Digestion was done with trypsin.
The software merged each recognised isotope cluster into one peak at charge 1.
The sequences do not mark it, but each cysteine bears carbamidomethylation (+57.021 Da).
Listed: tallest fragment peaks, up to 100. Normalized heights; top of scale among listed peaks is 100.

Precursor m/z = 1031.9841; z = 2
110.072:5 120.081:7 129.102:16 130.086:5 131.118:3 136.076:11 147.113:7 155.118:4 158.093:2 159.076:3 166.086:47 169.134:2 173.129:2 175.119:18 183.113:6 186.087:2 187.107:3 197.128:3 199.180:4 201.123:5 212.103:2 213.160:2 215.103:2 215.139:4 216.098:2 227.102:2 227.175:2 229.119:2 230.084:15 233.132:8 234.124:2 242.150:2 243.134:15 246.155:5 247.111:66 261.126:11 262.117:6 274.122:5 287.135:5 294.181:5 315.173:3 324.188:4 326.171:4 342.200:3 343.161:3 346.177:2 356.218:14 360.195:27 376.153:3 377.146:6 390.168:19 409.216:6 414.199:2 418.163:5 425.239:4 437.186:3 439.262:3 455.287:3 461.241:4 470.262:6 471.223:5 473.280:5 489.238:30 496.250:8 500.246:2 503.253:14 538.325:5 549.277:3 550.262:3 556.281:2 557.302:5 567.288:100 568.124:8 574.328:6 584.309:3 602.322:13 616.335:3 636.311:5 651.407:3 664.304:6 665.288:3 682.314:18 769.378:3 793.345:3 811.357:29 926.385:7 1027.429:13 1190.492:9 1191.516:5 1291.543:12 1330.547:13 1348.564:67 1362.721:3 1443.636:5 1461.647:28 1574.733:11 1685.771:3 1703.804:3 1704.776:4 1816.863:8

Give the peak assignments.
y5 567.288, y12 1348.564, b2 247.111, b4 489.238, y7 811.357, y13 1461.647, b3 360.195, M[+15.9949]IE internal 390.168, y6 682.314, y1 175.119, IE internal 243.134, M[+15.9949]IEL internal 503.253, IEL internal 356.218, y9 1027.429, y12-18 1330.547, b5 602.322, y11 1291.543, y14 1574.733, M[+15.9949]I internal 261.126, Imm-Y 136.076, y10 1190.492, y4 496.250, M[+15.9949]I-28 internal 233.132, y16 1816.863, y8 926.385, y6-18 664.304, a5 574.328, y3 409.216, b2-64 183.113, y2 246.155, y13-18 1443.636, b4-18 471.223, b5-64 538.325, IE-28 internal 215.139, b4-64 425.239, a4 461.241, LL-28 internal 199.180, y6-17 665.288, b6-64 651.407, y7-18 793.345, b5-18 584.309, y5-18 549.277, GT internal 159.076, y15-18 1685.771, y5-17 550.262, y1-17 158.093, LL internal 227.175

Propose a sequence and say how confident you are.
VM[+15.9949]IELLGTYTDEN[+0.9840]ASYAR, probability 0.99

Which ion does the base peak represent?
The peak at m/z 567.288 is y5: the last 5 residues (ASYAR), charge 1+.